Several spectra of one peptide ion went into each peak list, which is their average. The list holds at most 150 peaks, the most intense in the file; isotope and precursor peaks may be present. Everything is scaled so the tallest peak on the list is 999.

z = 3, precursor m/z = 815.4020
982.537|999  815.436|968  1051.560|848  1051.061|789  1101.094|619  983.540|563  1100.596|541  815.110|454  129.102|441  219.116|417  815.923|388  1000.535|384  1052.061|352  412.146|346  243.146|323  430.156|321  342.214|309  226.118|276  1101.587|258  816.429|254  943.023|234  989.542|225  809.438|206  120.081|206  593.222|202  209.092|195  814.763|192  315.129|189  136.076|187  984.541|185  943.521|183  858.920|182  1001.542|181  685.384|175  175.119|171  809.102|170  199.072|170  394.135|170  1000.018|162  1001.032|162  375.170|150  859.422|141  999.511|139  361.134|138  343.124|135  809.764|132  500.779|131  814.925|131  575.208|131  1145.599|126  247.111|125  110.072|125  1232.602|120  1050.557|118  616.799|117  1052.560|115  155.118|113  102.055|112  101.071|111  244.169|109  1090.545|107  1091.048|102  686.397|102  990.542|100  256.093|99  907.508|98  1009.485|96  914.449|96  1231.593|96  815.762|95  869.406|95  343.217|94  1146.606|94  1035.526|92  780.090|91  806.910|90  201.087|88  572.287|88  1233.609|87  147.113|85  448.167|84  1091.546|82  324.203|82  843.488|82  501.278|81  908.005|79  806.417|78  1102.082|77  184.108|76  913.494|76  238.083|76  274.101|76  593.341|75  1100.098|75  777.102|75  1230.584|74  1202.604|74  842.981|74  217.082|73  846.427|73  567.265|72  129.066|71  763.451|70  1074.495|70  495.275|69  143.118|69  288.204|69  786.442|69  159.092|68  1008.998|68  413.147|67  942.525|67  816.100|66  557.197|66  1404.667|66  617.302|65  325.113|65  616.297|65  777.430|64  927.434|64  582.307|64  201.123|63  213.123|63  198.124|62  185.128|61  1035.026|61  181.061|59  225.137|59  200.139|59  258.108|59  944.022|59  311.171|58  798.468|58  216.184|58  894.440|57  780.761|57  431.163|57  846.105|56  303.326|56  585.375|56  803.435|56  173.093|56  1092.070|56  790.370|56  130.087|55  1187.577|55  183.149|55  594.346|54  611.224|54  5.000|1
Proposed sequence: M[Oxidation]VQAPIF[Deamidated]HVNADDPEAVAFVTR
Confidence in the match: 90%
Mods: oxidation on M1 and deamidation on F7 | Molecular formula: C109H166N28O34S | Calculated monoisotopic mass: 2443.1842 Da | Explained intensity: 11% | From protein: 2-oxoglutarate dehydrogenase E1 component (sucA, P0AFG3) | Species: Escherichia coli
Assignments:
  219.116 a(2)
  989.542 y(9)
  120.081 immonium F
  175.119 y(1)
  375.170 b(3)
  247.111 b(2)
  110.072 immonium H
  102.055 immonium E
  101.071 immonium Q
  1090.545 y(20)-18^2+
  1091.048 y(20)-18^2+ isotope
  990.542 y(9) isotope
  1091.546 y(20)-18^2+ 2nd isotope
  593.341 y(5)
  763.451 y(7)
  495.275 y(9)^2+
  1404.667 y(13)
  311.171 b(3)-64
  594.346 y(5) isotope

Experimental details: Derived from Escherichia coli. Dissociation method: HCD.